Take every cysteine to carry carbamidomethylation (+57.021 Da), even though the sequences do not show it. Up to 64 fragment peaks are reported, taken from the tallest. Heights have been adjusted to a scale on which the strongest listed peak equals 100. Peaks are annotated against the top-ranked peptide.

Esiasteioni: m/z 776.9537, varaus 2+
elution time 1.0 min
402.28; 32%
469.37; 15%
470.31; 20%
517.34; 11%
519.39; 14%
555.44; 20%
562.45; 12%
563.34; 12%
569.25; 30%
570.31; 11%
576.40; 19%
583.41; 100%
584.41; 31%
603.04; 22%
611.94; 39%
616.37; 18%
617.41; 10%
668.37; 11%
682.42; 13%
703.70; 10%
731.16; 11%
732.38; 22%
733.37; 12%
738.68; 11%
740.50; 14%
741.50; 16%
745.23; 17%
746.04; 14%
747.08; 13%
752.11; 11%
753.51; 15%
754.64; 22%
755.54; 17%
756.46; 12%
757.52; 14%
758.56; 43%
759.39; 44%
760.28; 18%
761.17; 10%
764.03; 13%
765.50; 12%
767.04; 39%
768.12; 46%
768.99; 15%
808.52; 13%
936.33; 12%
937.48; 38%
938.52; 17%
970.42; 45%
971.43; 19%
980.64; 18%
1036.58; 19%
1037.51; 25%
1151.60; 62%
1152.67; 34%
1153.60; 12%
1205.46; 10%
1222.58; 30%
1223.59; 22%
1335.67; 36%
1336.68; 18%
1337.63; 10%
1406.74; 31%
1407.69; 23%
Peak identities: 402.28 -> y4 | 517.34 -> y5 +D | 616.37 -> y6 +V | 745.23 -> y7 +E | 970.42 -> y9 +PQ | 470.31 -> b4 | 583.41 -> b5 +L | 808.52 -> b7 +PQ | 937.48 -> b8 +E | 469.37 -> b8 2+ | 1036.58 -> b9 +V | 1151.60 -> b10 +D | 576.40 -> b10 2+ | 1222.58 -> b11 +A | 611.94 -> b11 2+ | 1335.67 -> b12 +L | 668.37 -> b12 2+ | 1406.74 -> b13 +A | 555.44 -> a5 | 768.12 -> precursor-H2O 2+ | 584.41 -> b5 isotope | 938.52 -> b8 isotope | 971.43 -> y9 isotope | 1152.67 -> b10 isotope | 1223.59 -> b11 isotope | 1336.68 -> b12 isotope | 1407.69 -> b13 isotope
Best match: RITVLPQEVDALAK
How sure: very high, 99%
Other candidates: none close
PTMs: none | Elemental formula: C69H121N19O21 | Matched intensity: 56% | Bond coverage: 9 of 13 | Order not fixed by the main ion series: R1-V4, P6-Q7

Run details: Proteins were proteolysed with trypsin. The experiment used LTQ Orbitrap Velos as its mass spectrometer. The fragment scans are low resolution (about ±0.5 m/z).